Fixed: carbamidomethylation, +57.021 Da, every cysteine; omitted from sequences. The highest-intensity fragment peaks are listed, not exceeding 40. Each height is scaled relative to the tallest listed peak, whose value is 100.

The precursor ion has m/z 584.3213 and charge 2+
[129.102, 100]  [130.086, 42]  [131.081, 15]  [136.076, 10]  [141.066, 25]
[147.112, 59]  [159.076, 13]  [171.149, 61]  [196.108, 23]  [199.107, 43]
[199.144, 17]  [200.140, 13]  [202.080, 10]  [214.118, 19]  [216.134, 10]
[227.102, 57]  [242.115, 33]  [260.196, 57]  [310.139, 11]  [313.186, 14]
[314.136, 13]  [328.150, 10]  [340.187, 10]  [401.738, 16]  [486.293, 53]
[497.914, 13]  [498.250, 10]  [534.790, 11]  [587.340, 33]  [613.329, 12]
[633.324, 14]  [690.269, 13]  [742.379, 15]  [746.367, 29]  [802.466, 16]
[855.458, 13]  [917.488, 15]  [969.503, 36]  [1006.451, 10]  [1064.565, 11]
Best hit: VVNIEHTLDK
Confidence: almost certain, 99%
Other candidates: none
Mods: none
Chemical formula: C51H86N14O17
Theoretical neutral mass: 1166.6295 Da
Matched intensity: 38%
Ions assigned: 129.102: y1-H2O, 130.086: y1-NH3, 147.112: y1, 171.149: a2, 199.144: b2, 313.186: b3, 534.790: y9 2+, 613.329: y5, 742.379: y6, 855.458: y7, 969.503: y8
Further peaks fit a co-eluting peptide: GTTPESNFDSKTPEIK (3+, m/z 584.29): 159.076: b2, 260.196: y2, 486.293: y4, 587.340: y5, 802.466: y7, 1064.565: y9

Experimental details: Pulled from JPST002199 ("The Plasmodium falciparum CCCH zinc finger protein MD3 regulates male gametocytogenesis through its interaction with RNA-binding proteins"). Digest: trypsin. The fragmentation method was HCD.